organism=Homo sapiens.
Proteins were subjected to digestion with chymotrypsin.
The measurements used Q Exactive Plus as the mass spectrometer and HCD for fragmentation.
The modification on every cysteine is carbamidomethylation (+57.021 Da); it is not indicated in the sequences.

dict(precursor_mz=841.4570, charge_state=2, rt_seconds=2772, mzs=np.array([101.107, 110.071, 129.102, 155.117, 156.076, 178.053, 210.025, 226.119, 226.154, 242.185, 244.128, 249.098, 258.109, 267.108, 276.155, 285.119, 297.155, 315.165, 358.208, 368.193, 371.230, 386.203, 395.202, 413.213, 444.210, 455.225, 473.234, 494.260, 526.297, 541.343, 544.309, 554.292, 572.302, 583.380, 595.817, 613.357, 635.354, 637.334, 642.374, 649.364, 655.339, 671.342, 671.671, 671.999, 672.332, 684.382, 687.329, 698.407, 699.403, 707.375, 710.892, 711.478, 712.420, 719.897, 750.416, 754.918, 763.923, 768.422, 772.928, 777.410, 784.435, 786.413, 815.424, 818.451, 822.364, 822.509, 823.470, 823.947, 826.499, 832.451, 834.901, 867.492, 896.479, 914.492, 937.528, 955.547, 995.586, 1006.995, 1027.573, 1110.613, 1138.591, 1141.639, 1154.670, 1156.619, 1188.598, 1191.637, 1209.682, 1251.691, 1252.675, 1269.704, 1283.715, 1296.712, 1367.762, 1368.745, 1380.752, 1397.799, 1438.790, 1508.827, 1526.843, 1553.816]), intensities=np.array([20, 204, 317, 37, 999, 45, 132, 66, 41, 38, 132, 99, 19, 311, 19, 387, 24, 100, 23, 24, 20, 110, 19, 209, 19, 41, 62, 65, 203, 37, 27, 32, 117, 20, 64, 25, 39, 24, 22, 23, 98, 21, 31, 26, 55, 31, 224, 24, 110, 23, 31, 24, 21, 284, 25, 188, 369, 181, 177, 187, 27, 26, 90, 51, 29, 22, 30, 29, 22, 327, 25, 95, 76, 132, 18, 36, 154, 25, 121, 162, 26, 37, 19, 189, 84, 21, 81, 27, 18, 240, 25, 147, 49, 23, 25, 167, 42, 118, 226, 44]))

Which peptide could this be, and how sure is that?
1. KDAASVDKVLELKEH (99%)

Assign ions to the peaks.
156.076  y1
285.119  y2
413.213  y3
526.297  y4
655.339  y5
768.422  y6
867.492  y7
995.586  y8
1110.613  y9
1209.682  y10
1296.712  y11
1367.762  y12
684.382  y12++
1438.790  y13
719.897  y13++
1553.816  y14
777.410  y14++
244.128  b2
315.165  b3
386.203  b4
473.234  b5
572.302  b6
687.329  b7
815.424  b8
914.492  b9
1027.573  b10
1156.619  b11
1269.704  b12
635.354  b12++
1397.799  b13
699.403  b13++
1526.843  b14
763.923  b14++
267.108  y2-H2O
395.202  y3-H2O
637.334  y5-H2O
750.416  y6-H2O
710.892  y13-H2O++
226.119  b2-H2O
297.155  b3-H2O
368.193  b4-H2O
455.225  b5-H2O
554.292  b6-H2O
896.479  b9-H2O
1251.691  b12-H2O
1252.675  b12-NH3
1508.827  b14-H2O
754.918  b14-H2O++
101.107  a1
358.208  a4
544.309  a6
832.451  precursor-H2O++
242.185  int(LK)
258.109  int(DAA)
371.230  int(ELK)
110.071  imm(H)

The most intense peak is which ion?
The peak at m/z 156.076 belongs to y1, i.e. the last residue (H), charge 1+.